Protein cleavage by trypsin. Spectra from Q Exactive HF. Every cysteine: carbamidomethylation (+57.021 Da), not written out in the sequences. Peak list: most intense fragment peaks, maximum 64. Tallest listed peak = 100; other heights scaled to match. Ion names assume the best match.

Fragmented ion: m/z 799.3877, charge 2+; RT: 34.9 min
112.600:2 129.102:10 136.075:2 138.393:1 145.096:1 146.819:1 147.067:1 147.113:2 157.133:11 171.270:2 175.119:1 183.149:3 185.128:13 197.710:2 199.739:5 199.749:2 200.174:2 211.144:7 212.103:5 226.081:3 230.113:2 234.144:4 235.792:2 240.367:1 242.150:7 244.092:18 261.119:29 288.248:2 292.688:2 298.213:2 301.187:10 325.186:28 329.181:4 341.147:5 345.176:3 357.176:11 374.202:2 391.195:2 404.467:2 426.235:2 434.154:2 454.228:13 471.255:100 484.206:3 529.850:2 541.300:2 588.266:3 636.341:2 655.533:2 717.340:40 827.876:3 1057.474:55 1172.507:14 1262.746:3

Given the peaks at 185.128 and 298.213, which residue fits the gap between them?
Measured gap 113.085 versus residue mass 113.084: a match to leucine or isoleucine (L/I).

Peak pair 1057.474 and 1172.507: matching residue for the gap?
The distance between the peaks is 115.033, which fits the residue mass of aspartate (D), 115.027.

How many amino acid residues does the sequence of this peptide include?
14 residues long.

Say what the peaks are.
147.113 y1 +K, 234.144 y2 +S, 717.340 y6, 1057.474 y9 +PNE, 1172.507 y10 +D, 185.128 b2 +LA, 298.213 b3 +I, 541.300 b5 +QD, 129.102 y1-H2O, 345.176 y3-H2O, 157.133 a2, 341.147 int. QDP, 357.176 int. IQD, 454.228 int. IQDP, 484.206 int. EPQE

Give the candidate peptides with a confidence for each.
LAIQDPNEPQEESK
Assignment confidence: very high

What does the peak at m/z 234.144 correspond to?
Peak at m/z 234.144, assigned y2: the last 2 residues (SK), charge 1+.

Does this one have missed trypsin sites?
None were missed.

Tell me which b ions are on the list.
b2, b3 and b5.

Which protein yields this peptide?
DNAj homolog subfamily A member, putative (A0A3Q0KJE9), residues 422 to 435.